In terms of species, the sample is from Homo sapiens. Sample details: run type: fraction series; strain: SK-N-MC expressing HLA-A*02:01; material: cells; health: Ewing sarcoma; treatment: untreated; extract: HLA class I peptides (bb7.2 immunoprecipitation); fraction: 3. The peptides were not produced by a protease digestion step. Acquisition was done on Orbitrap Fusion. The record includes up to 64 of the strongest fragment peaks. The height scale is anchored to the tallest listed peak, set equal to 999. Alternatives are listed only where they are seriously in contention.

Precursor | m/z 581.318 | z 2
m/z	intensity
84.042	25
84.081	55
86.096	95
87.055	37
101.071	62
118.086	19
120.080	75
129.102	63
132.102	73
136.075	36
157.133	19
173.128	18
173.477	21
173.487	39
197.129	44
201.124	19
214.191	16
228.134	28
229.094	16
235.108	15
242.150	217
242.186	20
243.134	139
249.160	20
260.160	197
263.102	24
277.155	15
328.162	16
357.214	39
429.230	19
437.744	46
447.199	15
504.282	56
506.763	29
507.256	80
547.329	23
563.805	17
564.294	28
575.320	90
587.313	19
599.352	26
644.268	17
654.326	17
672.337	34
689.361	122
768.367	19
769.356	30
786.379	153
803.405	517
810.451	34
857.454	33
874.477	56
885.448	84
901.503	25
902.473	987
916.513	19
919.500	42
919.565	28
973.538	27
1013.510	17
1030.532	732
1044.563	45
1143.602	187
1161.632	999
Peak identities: 84.081 (immonium K-NH3), 86.096 (immonium L/I), 87.055 (immonium N), 101.071 (immonium Q), 120.080 (immonium F), 132.102 (y1+), 214.191 (a2+), 228.134 (int VQ), 229.094 (int NN), 235.108 (int DF-CO), 242.150 (y2-H2O+), 242.186 (b2+), 243.134 (y2-NH3+), 260.160 (y2+), 263.102 (int DF), 328.162 (int NNV), 357.214 (b3+), 447.199 (int FANN), 504.282 (b4+), 506.763 (b9-H2O++), 507.256 (b9-NH3++), 575.320 (b5+), 587.313 (y5+), 672.337 (b6-NH3+), 689.361 (b6+), 786.379 (b7-NH3+), 803.405 (b7+), 874.477 (a8+), 885.448 (b8-NH3+), 902.473 (b8+), 1013.510 (b9-NH3+), 1030.532 (b9+), 1161.632 (parent+)
Top hit: KLDFANNVQL [high]
Mods: none; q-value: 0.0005; Organism: Homo sapiens; Observed mass: 1160.621 Da; Order not shown by the fragments: K1-L2